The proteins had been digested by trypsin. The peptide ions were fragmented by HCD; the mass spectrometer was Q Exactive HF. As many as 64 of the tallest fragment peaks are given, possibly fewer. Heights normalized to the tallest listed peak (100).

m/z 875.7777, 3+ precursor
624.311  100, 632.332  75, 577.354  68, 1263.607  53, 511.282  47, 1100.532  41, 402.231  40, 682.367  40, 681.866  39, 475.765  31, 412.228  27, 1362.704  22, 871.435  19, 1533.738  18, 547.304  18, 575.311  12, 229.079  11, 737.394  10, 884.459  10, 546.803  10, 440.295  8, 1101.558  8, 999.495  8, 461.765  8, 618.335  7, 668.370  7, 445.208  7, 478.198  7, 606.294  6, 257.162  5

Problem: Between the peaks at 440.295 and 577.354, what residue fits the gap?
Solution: They sit 137.059 apart, and that matches histidine (H) (residue mass 137.059).

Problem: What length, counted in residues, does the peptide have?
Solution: The peptide has 23 residues.

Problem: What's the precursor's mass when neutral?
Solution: 2624.311 Da, where the mass equals 3 times (m/z − 1.00728).

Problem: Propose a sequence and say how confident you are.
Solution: {"RVLAHPEFAAGNVYTDFIPDHQK": "99%"}

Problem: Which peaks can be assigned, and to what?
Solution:
y2-H2O 257.162
b7^2+ 402.231
y3 412.228
b4 440.295
int. PEFA 445.208
b8^2+ 475.765
b9^2+ 511.282
b10^2+ 546.803
b11^2+ 575.311
b5 577.354
y5-H2O 606.294
y5 624.311
b12^2+ 632.332
b13^2+ 681.866
b13^2+ iso1 682.367
y6 737.394
b16^2+ 871.435
y7 884.459
y8 999.495
y9 1100.532
y10 1263.607
b13 1362.704
y13 1533.738

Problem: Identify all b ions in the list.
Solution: b4, b5, b7, b8, b9, b10, b11, b12, b13 and b16.